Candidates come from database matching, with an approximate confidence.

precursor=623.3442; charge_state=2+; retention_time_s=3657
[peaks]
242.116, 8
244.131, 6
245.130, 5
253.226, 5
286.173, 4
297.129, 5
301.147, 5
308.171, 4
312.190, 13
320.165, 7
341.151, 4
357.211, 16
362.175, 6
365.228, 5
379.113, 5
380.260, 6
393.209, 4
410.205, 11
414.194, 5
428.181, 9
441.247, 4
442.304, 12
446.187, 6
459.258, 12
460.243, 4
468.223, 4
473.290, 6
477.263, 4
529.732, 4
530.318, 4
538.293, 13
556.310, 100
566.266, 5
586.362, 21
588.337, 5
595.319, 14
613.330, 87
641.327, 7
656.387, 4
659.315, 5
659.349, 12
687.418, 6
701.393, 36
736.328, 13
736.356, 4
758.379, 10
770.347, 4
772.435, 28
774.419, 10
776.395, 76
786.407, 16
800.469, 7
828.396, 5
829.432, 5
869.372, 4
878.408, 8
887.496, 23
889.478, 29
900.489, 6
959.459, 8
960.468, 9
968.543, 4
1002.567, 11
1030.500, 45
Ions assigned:
459.258 → y5
556.310 → y6
613.330 → y7
776.395 → y8
889.478 → y9
1002.567 → y10
244.131 → b3
357.211 → b4
441.247 → y5-18
538.293 → y6-18
595.319 → y7-18
758.379 → y8-18
410.205 → internal PPGTG
Putative peptide: SGVLLYGPPGTGK, 0.99
Modifications: none
Molecular formula: C57H92N14O17
Monoisotopic mass: 1244.6765 Da
Error: -2.1 ppm
Intensity explained: 47%
Taxon: Schizosaccharomyces pombe
Stretches of unproven order: S1-V3, P9-K13

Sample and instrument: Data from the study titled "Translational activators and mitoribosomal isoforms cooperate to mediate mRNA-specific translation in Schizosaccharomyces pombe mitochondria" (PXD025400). The sample was prepared from Schizosaccharomyces pombe 927. The sample: material: mitochondria; extract: anti-cMyc immunoprecipitate. The peptides result from digestion with trypsin. The instrument in this experiment was timsTOF Pro.